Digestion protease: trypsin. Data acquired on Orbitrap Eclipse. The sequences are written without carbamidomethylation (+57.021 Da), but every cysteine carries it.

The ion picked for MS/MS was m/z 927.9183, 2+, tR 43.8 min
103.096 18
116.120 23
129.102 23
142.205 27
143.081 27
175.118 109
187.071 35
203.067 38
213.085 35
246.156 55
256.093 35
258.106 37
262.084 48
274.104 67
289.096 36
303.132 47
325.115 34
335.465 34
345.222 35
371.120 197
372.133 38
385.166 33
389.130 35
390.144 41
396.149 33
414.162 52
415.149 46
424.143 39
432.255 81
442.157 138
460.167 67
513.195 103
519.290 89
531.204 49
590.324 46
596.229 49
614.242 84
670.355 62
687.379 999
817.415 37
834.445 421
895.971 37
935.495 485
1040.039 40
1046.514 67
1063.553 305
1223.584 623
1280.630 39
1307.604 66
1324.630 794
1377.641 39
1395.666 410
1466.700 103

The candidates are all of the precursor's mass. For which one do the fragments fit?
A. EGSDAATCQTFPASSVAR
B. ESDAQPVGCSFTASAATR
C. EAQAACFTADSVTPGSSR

A = EGSDAATCQTFPASSVAR.

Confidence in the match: almost certain, 99%
Peak identities:
mz,ion
175.12,y1
246.16,y2
345.22,y3
432.26,y4
519.29,y5
590.32,y6
687.38,y7
834.45,y8
935.50,y9
1063.55,y10
1223.58,y11
1324.63,y12
1395.67,y13
1466.70,y14
187.07,b2
274.10,b3
389.13,b4
460.17,b5
531.20,b6
670.36,y7-17
817.42,y8-17
1307.60,y12-17
256.09,b3-18
371.12,b4-18
442.16,b5-18
513.20,b6-18
614.24,b7-18
143.08,internal AA
203.07,internal SD
258.11,internal DAA
262.08,internal TC
289.10,internal CQ
372.13,internal TCQ-18
390.14,internal TCQ